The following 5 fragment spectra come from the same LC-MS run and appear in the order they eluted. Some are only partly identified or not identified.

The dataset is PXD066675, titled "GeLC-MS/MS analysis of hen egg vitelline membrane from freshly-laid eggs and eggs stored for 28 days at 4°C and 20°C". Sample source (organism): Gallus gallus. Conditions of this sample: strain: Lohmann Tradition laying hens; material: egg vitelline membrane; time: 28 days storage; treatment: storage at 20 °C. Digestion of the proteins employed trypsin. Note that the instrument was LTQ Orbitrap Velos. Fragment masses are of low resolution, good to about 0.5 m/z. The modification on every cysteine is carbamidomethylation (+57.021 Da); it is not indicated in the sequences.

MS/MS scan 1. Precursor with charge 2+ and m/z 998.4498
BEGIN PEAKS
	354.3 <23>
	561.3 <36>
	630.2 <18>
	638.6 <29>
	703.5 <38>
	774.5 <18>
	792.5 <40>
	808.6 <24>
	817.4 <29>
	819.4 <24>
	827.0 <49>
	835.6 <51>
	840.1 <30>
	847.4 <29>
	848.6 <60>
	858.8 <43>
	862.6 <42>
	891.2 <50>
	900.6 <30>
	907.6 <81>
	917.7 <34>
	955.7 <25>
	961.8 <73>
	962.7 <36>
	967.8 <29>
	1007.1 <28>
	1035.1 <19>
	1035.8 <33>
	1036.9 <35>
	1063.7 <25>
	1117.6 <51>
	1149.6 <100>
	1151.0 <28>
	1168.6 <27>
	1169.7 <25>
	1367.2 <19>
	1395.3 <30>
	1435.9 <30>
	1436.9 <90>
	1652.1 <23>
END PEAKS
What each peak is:
1149.6 → y10
862.6 → y7
561.3 → b5
1435.9 → y14
847.4 → b9
817.4 → y16-H2O++
1063.7 → b11
819.4 → a9
Proposed sequence: SEKSQ(deam)GGGDDTAANNIQFR
Probability: 55%
Measured neutral mass: 1994.885 Da

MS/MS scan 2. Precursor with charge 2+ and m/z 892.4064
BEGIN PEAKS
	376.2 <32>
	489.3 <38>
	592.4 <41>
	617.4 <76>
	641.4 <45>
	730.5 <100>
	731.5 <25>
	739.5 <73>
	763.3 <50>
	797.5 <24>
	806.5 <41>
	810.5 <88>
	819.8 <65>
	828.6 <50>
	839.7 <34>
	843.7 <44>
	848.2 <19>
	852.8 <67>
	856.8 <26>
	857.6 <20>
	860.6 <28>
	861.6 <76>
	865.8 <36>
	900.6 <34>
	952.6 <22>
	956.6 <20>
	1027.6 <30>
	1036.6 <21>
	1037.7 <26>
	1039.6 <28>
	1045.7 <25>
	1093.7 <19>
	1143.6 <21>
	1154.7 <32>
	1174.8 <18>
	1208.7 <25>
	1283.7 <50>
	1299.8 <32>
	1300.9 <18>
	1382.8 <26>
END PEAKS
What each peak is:
810.5 → y7
739.5 → y6
1283.7 → y12
806.5 → y16++
592.4 → y5
1154.7 → y11
1027.6 → b12-H2O
1039.6 → y10
1382.8 → y13
1045.7 → b12
797.5 → y16-H2O++
952.6 → y9
956.6 → b11-H2O
1174.8 → b13-H2O
Proposed sequence: TATGAVEDSAAAFGN(deam)SWK
Probability: 95%
Chemical formula: C77H114N20O29
Precursor mass error: -4.4 ppm
Backbone bonds with an ion: 9 of 17
Measured neutral mass: 1782.798 Da

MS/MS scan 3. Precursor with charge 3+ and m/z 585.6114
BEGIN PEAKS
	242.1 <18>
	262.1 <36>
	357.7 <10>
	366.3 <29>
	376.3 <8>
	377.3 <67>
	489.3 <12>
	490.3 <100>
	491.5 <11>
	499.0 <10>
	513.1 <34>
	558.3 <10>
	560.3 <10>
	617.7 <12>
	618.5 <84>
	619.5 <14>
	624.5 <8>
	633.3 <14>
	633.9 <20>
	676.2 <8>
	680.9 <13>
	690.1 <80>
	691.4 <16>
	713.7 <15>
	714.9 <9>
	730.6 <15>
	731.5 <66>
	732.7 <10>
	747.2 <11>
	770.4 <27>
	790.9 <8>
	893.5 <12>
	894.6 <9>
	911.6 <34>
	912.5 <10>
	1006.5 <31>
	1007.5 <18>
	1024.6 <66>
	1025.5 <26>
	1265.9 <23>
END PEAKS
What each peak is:
490.3 → y4
618.5 → y5
690.1 → b13++
377.3 → y3
1024.6 → b10
731.5 → y6
262.1 → y2
911.6 → b9
513.1 → b10++
1006.5 → b10-H2O
366.3 → y6++
770.4 → y14++
1025.5 → b10 iso1
1007.5 → b10-H2O iso1
633.3 → b12++
619.5 → y5 iso1
680.9 → b13-H2O++
893.5 → b9-H2O
491.5 → y4 iso1
560.3 → b11-H2O++
732.7 → y6 iso1
912.5 → b9 iso1
558.3 → b6-H2O
894.6 → b9-H2O iso1
790.9 → b15++
624.5 → b12-H2O++
Proposed sequence: NTDGSTDYGILQIN(deam)SR
Probability: 95%
Chemical formula: C72H115N21O30
Precursor mass error: +0.3 ppm
Backbone bonds with an ion: 8 of 15
From protein: Lysozyme C (LYZ, P00698)
Protein positions: 64-79
Measured neutral mass: 1753.812 Da

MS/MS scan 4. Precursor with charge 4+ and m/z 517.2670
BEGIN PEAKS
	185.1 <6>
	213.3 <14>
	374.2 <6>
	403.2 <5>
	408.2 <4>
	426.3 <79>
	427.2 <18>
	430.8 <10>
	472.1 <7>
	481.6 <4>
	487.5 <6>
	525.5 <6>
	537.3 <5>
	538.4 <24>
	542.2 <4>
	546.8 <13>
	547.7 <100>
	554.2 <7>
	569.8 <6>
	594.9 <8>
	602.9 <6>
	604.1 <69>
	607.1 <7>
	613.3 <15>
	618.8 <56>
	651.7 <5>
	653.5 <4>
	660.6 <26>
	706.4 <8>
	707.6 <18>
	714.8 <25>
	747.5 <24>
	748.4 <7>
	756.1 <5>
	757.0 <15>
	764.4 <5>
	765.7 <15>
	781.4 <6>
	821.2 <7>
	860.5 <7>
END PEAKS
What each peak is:
547.7 → y10++
426.3 → y4
604.1 → y11++
660.6 → y12++
747.5 → b6
538.4 → y10-H2O++
427.2 → y4 iso1
707.6 → b12++
757.0 → b13++
213.3 → b2
430.8 → b7++
821.2 → b14++
860.5 → b7
748.4 → b6 iso1
554.2 → y5
781.4 → y14++
185.1 → a2
537.3 → y5-NH3
653.5 → y6
408.2 → y4-H2O
Proposed sequence: LVYENQLISTIDVQPGPR + an aluminium ion in place of three protons (+23.958 Da) (site open)
Probability: 90%
From protein: Zona pellucida glycoprotein 1 (ZP1, A0A8V0Z7G6)
Protein positions: 755-772
Measured neutral mass: 2065.039 Da

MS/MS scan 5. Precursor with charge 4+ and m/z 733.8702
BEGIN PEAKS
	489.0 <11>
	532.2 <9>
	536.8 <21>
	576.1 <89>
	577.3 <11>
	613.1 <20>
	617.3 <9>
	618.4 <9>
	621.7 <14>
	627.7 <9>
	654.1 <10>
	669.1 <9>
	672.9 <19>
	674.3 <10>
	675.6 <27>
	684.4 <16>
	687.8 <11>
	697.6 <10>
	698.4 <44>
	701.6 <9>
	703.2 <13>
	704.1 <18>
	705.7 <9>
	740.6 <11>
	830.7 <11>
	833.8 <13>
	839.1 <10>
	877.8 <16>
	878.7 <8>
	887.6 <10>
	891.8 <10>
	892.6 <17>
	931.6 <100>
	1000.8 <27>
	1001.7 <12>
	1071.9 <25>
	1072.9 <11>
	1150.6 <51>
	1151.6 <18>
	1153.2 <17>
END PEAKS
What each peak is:
931.6 → y15++
576.1 → y9++
1150.6 → y9
1000.8 → b9
1071.9 → b10
1151.6 → y9 iso1
833.8 → y13++ or b15-H2O++
1001.7 → b9 iso1
740.6 → b7
1072.9 → b10 iso1
887.6 → b8
627.7 → b6
705.7 → b13-H2O++
Proposed sequence: AALLEELFLAPVCQQVPAW(diox)M(ox)DDVLR
Probability: 35%
Measured neutral mass: 2931.452 Da